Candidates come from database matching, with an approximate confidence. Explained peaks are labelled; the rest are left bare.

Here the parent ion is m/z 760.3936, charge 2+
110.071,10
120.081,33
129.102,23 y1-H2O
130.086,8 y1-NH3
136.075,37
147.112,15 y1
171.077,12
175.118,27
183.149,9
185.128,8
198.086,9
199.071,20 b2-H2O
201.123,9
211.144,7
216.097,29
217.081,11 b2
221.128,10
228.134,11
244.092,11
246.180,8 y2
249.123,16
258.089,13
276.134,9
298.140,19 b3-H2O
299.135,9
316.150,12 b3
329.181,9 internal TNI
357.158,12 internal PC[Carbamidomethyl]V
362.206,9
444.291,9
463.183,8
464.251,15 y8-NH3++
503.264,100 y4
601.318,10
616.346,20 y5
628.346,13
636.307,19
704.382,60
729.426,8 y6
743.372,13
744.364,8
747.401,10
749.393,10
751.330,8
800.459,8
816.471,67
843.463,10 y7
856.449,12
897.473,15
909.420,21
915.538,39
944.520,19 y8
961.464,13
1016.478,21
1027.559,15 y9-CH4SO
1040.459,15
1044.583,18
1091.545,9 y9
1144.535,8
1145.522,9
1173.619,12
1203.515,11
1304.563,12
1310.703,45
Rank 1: ESVIM[Oxidation]TNILPC[Carbamidomethyl]VK
Reliability: 0.99
Mods: oxidation on M5 and carbamidomethylation on C11
Molecular formula: C65H114N16O21S2
Precursor mass error: -3.9 ppm
Intensity explained: 30%
Bonds covered: 10 of 12
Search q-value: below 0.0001
Observed mass: 1518.773 Da
Order not fixed by the main ion series: E1-S2, P10-C11

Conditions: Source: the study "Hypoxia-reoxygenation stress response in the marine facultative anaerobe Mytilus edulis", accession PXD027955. Source organism: Mytilus edulis. Recorded for this sample: material: digestive gland mitochondria; extract: phosphoprotein enrichment; treatment: normoxic control. The proteins underwent trypsin digestion. Acquisition instrument: Q Exactive.